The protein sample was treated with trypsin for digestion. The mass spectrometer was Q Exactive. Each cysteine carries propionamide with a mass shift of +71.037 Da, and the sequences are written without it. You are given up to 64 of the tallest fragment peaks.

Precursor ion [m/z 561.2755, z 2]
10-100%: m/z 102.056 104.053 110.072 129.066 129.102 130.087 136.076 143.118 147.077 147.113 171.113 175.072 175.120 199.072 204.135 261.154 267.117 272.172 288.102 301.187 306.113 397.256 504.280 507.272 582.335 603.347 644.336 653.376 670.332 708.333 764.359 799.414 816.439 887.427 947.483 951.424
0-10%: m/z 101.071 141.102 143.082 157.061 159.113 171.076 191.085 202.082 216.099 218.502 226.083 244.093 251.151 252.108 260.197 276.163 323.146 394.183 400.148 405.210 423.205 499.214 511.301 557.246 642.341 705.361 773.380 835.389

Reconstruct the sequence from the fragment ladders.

Precursor neutral mass is 1120.536 Da (m/z 561.2755, charge state 2+).

y series, reading in from the C-terminus, initial value water plus a proton (19.018):
y1 147.113: +128.095 = K
y2 260.197: +113.084 = L/I
y3 397.256: +137.059 = H
y4 511.301: +114.045 = N
y5 582.335: +71.034 = A
y6 653.376: +71.041 = A
y7 816.439: +163.063 = Y
y8 947.483: +131.044 = M
Last y -> MH+ (whole peptide): 174.06 = perhaps C(+71.04), or S + S

Reading from the N-terminal end, the b series starts at a proton (1.007):
b ion 175.072: +174.065 = perhaps C(+71.04), or S + S
b ion 306.113: +131.041 = M

Reading, N- to C-terminus: <gap 174.065>MYAANHLK (unresolved stretches are given as masses). Read L as L or I.

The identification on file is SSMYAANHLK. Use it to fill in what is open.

174.065 = SS (calculated 174.064)
The peptide's calculated mass is 1120.534 Da.

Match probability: 0.99
Annotation: imm M at 104.053 | y7 at 816.439 | y6 at 653.376 | imm Y at 136.076 | b3-H2O at 288.102 | y1-H2O at 129.102 | a2 at 147.077 | y1 at 147.113 | y5 at 582.335 | b2 at 175.072 | imm H at 110.072 | y3 at 397.256 | y1-NH3 at 130.087 | y8 at 947.483 | y7-NH3 at 799.414 | b3 at 306.113 | internal ANH at 323.146 | y2 at 260.197 | b2-H2O at 157.061 | internal AANH at 394.183 | internal HL at 251.151 | internal AA at 143.082 | internal NH at 252.108 | y4 at 511.301